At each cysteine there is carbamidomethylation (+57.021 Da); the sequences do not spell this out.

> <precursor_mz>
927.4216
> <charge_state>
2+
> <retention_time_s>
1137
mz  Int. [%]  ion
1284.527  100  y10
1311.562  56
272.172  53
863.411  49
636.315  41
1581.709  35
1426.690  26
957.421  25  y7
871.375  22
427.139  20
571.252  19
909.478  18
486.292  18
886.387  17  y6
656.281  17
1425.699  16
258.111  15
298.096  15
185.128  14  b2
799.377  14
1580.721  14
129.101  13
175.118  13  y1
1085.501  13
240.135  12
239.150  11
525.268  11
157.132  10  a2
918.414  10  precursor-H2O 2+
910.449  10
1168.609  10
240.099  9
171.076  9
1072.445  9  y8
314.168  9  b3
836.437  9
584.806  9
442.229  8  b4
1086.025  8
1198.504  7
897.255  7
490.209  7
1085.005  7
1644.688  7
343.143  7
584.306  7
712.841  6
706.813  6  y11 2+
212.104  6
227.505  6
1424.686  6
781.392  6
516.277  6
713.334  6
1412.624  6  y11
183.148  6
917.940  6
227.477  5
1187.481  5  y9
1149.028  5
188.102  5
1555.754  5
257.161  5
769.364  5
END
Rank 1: ALEQKPDDAPYYCQR
Reliability: high
Formula: C80H120N22O27S
Intensity explained: 25%
Bond coverage: 9 of 14
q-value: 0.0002
From protein: Protein SGT1 homolog (SUGT1, Q2KIK0)
Protein positions: 38-52
Organism: Bos taurus
Residues whose order the peaks leave open: A1-L2, P10-Q14

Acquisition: Source organism: Bos taurus. Recorded for this sample: strain: Holstein; material: rumen epithelium. The enzyme used for digestion was trypsin. The instrument was Q Exactive HF, and the fragmentation method was HCD.